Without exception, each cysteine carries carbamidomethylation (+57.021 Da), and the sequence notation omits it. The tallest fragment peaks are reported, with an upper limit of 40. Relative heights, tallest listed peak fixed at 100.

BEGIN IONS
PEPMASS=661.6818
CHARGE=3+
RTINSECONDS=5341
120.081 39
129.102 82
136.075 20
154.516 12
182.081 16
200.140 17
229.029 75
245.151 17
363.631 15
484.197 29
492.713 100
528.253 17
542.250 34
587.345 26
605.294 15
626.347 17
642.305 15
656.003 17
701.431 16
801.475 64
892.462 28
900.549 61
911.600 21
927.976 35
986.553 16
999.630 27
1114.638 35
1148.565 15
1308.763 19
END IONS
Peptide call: KATDCVGHDVVTLLRDAI 0.99
Mods: only the fixed ones | Chemical formula: C84H143N25O28S | Precursor error: -1.0 ppm | Matched intensity: 56% | Cleavages seen: 9 of 17 | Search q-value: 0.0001 | Protein's organism: Homo sapiens
Matched peaks: b2 at 200.14, b9-NH3^2+ at 484.20, b9^2+ at 492.71, b10^2+ at 542.25, y5 at 587.35, y11^2+ at 626.35, b12^2+ at 642.31, prec-NH3^3+ at 656.00, y7 at 801.48, y16^2+ at 892.46, y8 at 900.55, y17^2+ at 927.98, y9 at 999.63, y10 at 1114.64

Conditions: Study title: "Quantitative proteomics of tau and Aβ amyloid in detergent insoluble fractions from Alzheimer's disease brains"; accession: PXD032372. Source organism: Homo sapiens. Enzyme used for proteolysis: Lys-N. Note that the data were acquired on Orbitrap Eclipse with HCD fragmentation.